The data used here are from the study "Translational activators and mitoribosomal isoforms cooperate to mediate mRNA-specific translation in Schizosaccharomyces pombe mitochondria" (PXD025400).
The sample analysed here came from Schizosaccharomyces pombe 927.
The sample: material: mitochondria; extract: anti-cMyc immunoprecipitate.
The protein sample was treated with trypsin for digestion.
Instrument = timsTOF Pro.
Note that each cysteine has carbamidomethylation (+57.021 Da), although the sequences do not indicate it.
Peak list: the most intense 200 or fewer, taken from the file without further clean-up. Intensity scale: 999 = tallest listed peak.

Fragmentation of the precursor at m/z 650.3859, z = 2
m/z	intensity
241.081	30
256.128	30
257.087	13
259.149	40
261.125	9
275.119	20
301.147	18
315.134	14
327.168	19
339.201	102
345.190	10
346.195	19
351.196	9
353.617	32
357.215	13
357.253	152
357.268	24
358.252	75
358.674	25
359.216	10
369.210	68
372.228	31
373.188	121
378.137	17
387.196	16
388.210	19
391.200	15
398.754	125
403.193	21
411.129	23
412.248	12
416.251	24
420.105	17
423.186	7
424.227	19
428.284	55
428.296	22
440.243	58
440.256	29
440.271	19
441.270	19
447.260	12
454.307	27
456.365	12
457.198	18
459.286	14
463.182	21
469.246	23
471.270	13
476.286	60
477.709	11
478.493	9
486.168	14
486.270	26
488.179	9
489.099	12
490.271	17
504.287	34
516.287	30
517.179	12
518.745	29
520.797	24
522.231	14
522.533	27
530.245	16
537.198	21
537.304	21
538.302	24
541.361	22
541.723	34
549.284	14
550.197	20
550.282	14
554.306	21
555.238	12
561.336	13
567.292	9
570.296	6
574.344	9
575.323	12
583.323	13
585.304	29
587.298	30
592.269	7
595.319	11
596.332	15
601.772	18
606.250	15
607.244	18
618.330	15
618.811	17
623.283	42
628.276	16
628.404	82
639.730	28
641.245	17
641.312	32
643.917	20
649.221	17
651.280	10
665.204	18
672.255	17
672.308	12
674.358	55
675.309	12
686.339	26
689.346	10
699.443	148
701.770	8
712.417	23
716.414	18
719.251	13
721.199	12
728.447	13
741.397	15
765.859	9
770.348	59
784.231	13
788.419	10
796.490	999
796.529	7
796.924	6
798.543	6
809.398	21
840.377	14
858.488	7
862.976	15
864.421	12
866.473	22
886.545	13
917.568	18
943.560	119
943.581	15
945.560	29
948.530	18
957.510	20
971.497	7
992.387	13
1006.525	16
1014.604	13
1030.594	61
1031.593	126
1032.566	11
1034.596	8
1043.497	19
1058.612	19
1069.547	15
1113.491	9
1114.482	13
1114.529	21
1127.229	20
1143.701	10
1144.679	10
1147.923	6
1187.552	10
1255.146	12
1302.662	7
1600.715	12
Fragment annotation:
mz,ion
357.253,y3
428.284,y4
541.361,y5
628.404,y6
699.443,y7
796.490,y8
398.754,y8++
943.560,y9
1030.594,y10
1143.701,y11
357.215,b4
504.287,b5
339.201,b4-H2O
486.270,b5-H2O
583.323,b6-H2O
741.397,b8-H2O
476.286,a5
256.128,int PAS
447.260,int VLSF
537.304,int PASIAP
Proposed peptides: {"GVLSFPASIAPIK": "very strong"}
Chemical formula: C62H102N14O16; Calculated mass: 1298.7598 Da; Error: -2.0 ppm; Share of listed intensity explained: 43%; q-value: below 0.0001; Organism: Schizosaccharomyces pombe